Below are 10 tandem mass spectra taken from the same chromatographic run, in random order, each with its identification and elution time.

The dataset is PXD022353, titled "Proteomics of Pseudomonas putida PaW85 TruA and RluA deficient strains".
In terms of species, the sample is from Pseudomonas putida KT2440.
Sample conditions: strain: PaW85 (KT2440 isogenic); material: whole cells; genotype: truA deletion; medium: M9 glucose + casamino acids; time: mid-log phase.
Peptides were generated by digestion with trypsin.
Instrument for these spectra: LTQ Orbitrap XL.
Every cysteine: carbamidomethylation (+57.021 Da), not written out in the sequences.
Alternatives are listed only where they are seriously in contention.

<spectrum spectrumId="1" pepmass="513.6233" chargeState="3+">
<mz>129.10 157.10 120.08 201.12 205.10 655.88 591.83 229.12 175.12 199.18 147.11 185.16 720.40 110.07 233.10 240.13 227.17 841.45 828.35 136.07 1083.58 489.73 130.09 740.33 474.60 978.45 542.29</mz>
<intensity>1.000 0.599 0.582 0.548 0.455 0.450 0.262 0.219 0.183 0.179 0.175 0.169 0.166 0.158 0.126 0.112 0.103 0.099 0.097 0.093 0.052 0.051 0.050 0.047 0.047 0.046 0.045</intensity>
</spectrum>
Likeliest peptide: VEKVEILDRYFK - high, 99%
Ion assignments: F immonium 120.08 | y1-H2O+ 129.10 | y1-NH3+ 130.09 | Y immonium 136.07 | y1+ 147.11 | internal IL-CO 199.18 | a2+ 201.12 | internal IL 227.17 | b2+ 229.12 | y8++ 542.29 | y9++ 591.83 | y10++ 655.88 | y11++ 720.40 | y6+ 841.45 | y8+ 1083.58
RT (min): 141.6

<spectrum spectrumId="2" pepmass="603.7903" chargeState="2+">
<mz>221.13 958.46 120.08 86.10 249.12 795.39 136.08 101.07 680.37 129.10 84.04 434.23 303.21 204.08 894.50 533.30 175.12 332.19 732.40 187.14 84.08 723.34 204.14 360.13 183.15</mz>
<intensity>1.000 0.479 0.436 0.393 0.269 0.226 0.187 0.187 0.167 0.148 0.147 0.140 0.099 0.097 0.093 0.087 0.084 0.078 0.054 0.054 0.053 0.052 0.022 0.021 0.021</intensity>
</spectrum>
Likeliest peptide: TFYDFVATSR - high, 99%
Ion assignments: F immonium 120.08 | Y immonium 136.08 | y1+ 175.12 | a2+ 221.13 | b2+ 249.12 | y4+ 434.23 | y5+ 533.30 | y6+ 680.37 | y7+ 795.39 | y8+ 958.46
RT (min): 151.0

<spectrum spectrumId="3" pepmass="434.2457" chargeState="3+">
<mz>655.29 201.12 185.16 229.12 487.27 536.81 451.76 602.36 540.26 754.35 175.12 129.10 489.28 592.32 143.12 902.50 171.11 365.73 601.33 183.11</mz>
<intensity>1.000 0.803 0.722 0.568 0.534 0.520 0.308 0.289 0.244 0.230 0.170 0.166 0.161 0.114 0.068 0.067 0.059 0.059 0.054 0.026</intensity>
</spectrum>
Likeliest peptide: VEVAGDKLNVTR - high, 99%
Ion assignments: internal VA-CO 143.12 | internal VA 171.11 | y1+ 175.12 | a2+ 201.12 | b2+ 229.12 | y6++ 365.73 | y8++ 451.76 | y9++ 487.27 | y4+ 489.28 | y10++ 536.81 | y11-H2O++ 592.32 | y11++ 601.33 | y5+ 602.36 | y8+ 902.50
RT (min): 74.4

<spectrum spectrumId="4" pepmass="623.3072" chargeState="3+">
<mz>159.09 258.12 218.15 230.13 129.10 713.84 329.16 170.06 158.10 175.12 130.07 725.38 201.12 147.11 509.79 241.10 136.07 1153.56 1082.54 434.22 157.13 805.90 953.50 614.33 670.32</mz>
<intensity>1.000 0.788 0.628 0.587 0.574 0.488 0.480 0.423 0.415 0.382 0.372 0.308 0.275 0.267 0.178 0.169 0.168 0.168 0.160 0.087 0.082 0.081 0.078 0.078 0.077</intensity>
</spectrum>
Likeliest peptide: WAALSGEAEDIYKTDAK - high, 99%
Ion assignments: y1-H2O+ 129.10 | Y immonium 136.07 | y1+ 147.11 | W immonium 159.09 | y2-NH3+ 201.12 | y2+ 218.15 | a2+ 230.13 | b2+ 258.12 | b3+ 329.16 | y4+ 434.22 | y12++ 670.32 | y13++ 713.84 | y6+ 725.38 | y15++ 805.90 | y8+ 953.50 | y9+ 1082.54 | y10+ 1153.56
RT (min): 143.6

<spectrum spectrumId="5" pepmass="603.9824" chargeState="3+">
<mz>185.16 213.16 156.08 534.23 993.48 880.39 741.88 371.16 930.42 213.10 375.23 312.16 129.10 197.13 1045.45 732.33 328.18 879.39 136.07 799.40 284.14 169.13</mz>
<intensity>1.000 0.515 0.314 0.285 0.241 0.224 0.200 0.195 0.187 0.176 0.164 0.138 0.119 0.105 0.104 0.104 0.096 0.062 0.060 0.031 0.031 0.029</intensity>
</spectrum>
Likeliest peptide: IVDPVLKDPDAIYSAGH - high, 99%
Ion assignments: Y immonium 136.07 | y1+ 156.08 | internal PV-CO 169.13 | a2+ 185.16 | internal PV 197.13 | y2+ 213.10 | b2+ 213.16 | y3+ 284.14 | internal VDP 312.16 | b3+ 328.18 | y4+ 371.16 | y5+ 534.23 | y14++ 741.88 | y15++ 799.40 | y9+ 930.42 | y10+ 1045.45
RT (min): 137.1

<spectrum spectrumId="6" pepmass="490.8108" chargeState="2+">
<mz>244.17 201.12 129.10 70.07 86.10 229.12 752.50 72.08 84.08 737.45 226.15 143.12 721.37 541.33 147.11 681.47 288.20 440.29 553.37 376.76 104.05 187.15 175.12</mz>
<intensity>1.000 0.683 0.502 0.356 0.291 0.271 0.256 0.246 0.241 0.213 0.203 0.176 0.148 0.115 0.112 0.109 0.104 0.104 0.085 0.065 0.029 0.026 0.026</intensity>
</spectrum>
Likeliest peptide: DLAKLPVPK - high, 99%
Ion assignments: P immonium 70.07 | V immonium 72.08 | K-NH3 immonium 84.08 | L/I immonium 86.10 | y1-H2O+ 129.10 | y1+ 147.11 | a2+ 201.12 | y2-H2O+ 226.15 | b2+ 229.12 | y2+ 244.17 | y7++ 376.76 | y4+ 440.29 | b5+ 541.33 | y5+ 553.37 | y6+ 681.47 | b7+ 737.45 | y7+ 752.50
RT (min): 97.9

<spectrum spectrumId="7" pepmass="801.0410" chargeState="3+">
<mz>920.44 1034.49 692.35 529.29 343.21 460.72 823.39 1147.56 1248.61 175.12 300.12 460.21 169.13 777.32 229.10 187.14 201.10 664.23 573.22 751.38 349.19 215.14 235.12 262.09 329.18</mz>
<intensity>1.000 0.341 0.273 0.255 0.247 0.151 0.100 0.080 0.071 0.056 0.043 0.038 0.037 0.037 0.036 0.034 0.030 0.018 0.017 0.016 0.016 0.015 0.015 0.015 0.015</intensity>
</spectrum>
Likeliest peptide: DTTCWIYGGVTLNPMYWPAR - high, 99%
Ion assignments: y1+ 175.12 | internal TL-CO 187.14 | internal PM-CO 201.10 | internal TL 215.14 | internal PM 229.10 | internal TC 262.09 | b3-H2O+ 300.12 | internal TLN 329.18 | y3+ 343.21 | y7++ 460.72 | y4+ 529.29 | b5+ 664.23 | y5+ 692.35 | b6+ 777.32 | y6+ 823.39 | y7+ 920.44 | y8+ 1034.49 | y9+ 1147.56 | y10+ 1248.61
RT (min): 243.9

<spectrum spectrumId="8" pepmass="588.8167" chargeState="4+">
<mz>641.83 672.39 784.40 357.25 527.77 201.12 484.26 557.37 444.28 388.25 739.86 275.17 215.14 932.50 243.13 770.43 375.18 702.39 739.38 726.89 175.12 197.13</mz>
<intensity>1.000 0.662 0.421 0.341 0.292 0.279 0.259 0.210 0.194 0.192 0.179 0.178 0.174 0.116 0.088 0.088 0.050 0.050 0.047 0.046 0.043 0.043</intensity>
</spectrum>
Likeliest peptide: RAVFLDHQSLDLGDLDLSPLK - high, 99%
Ion assignments: internal SL 201.12 | y3+ 357.25 | y4+ 444.28 | b8++ 484.26 | b9++ 527.77 | y5+ 557.37 | b11++ 641.83 | y6+ 672.39 | b6+ 702.39 | b13++ 726.89 | b14++ 784.40
RT (min): 194.6

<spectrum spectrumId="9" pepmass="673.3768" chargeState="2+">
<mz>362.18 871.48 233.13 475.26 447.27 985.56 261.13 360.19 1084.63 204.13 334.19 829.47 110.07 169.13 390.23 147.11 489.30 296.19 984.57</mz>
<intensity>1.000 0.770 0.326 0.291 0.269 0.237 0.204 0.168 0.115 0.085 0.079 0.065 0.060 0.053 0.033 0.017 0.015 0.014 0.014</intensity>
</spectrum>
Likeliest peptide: (-17.03)-QLHIPLGDVSVGK - high, 99%
Ion assignments: H immonium 110.07 | y1+ 147.11 | y2+ 204.13 | a3+ 334.19 | b3+ 362.18 | y4+ 390.23 | a4+ 447.27 | b4+ 475.26 | y5+ 489.30 | y9+ 871.48 | y10+ 984.57
RT (min): 170.8

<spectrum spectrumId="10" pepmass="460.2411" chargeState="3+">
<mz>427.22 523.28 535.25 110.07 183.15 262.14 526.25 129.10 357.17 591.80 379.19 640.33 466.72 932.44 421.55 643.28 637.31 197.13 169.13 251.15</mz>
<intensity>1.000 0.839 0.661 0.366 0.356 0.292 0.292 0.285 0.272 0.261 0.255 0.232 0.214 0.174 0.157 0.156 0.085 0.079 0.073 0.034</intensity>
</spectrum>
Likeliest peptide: VPLHTGHNPHNR - high, 99%
Ion assignments: H immonium 110.07 | a2+ 169.13 | b2+ 197.13 | internal LH 251.15 | y4++ 262.14 | y9+++ 357.17 | y11+++ 427.22 | y8++ 466.72 | y4+ 523.28 | y9-H2O++ 526.25 | y9++ 535.25 | y10++ 591.80 | y5+ 637.31 | y11++ 640.33 | y8+ 932.44
RT (min): 25.9